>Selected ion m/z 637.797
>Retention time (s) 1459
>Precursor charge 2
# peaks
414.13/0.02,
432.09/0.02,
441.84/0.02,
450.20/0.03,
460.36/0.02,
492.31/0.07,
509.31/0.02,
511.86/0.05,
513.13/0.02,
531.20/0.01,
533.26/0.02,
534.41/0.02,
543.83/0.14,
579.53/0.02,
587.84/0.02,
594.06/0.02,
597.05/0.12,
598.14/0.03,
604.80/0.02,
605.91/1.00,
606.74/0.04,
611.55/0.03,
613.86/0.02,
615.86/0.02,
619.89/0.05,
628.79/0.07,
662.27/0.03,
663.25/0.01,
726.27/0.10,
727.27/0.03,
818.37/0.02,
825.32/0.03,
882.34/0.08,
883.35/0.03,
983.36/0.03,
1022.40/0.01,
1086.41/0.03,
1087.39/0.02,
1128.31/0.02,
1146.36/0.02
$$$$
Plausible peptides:
- STCTGVEM[Oxidation]FRK [99%]
Modified residues: oxidation on M8
Formula: C52H87N15O18S2
Matched intensity: 34%
Backbone bonds with an ion: 6 of 10
Residues the ladder does not order: S1-T2, G5-V6, F9-K11
Labelled peaks: 441.84 -> y7++; 450.20 -> y3+; 492.31 -> y8++; 543.83 -> y9++; 597.05 -> y4+; 598.14 -> y4+ isotope; 628.79 -> prec-H2O++; 726.27 -> y5+; 727.27 -> y5+ isotope; 882.34 -> y7+; 883.35 -> y7+ isotope; 983.36 -> y8+; 1086.41 -> y9+; 1087.39 -> y9+ isotope

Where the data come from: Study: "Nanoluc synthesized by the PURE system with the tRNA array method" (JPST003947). The study builds a tRNA array method to express all 21 tRNAs from one polycistronic DNA template in a reconstituted cell-free transcription/translation system (PURE system), allowing genetic code reassignment. Nanoluc with five Leu CUU codons changed to ACG was translated with either tRNA-Thr(CGU) or tRNA-Leu(CGU), and LC-MS/MS checked which amino acid was incorporated at the ACG codons. The sample: material: in vitro translated Nanoluc protein. Proteins were cut into peptides with trypsin. Note that the data were acquired on LTQ Orbitrap Velos with CID fragmentation. Fragments were measured at unit resolution, so match them within 0.5 m/z.